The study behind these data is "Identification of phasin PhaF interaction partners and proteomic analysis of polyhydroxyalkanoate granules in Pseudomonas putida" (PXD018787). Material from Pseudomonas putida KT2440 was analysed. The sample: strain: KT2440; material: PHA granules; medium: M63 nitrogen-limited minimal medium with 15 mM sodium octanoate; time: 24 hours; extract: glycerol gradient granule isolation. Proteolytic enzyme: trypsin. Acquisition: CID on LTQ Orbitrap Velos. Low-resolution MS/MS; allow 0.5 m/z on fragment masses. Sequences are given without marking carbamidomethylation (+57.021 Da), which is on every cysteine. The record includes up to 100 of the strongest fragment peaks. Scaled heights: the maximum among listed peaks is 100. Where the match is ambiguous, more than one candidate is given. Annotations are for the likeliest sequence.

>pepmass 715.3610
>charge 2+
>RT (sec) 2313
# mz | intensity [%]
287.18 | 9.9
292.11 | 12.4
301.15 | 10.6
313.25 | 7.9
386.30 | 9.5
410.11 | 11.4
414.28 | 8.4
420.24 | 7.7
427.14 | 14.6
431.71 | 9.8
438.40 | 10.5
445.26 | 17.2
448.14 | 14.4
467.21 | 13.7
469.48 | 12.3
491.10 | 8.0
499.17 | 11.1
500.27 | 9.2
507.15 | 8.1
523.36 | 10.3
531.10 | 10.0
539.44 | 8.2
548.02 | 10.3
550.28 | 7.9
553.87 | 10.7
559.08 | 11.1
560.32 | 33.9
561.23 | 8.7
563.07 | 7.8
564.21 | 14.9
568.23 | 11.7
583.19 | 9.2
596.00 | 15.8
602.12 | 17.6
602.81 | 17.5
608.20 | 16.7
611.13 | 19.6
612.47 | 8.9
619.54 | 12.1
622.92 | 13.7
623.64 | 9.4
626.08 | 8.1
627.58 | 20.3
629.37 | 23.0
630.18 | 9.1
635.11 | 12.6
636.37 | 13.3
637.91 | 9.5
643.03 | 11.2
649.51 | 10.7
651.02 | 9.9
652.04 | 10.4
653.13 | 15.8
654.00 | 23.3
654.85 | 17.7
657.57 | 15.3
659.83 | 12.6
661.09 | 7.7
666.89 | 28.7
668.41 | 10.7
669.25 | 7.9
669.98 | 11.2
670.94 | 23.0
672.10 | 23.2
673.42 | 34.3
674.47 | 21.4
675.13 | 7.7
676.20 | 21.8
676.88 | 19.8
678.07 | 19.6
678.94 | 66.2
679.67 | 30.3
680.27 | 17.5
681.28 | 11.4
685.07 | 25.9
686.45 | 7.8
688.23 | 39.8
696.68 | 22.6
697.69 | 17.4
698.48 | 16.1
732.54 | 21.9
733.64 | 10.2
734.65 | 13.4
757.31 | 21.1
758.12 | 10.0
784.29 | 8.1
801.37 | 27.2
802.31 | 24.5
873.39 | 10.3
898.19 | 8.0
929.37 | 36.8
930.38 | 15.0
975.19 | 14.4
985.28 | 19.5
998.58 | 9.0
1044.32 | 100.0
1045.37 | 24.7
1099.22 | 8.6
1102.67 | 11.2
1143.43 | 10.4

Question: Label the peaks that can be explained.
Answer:
* 445.26 = y4
* 560.32 = y5
* 673.42 = y6
* 801.37 = y7
* 929.37 = y9
* 1044.32 = y10
* 1143.43 = y11
* 679.67 = y13 2+
* 287.18 = b3
* 386.30 = b4
* 629.37 = b7
* 757.31 = b8
* 985.28 = b10
* 561.23 = y5 13C
* 630.18 = b7 13C
* 758.12 = b8 13C
* 930.38 = y9 13C
* 1045.37 = y10 13C

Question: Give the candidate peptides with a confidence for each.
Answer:
1. ASQVDGAQLDGQLK (0.99)

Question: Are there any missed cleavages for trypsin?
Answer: None were missed.

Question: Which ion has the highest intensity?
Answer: m/z 1044.32 represents y10, namely the last 10 residues (DGAQLDGQLK), charge 1+.

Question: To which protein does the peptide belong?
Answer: ATPase (PP_0919, Q88PD1), residues 197 to 210.

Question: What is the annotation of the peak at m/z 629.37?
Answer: The peak at m/z 629.37 comes from b7, that is, the first 7 residues (ASQVDGA), charge 1+.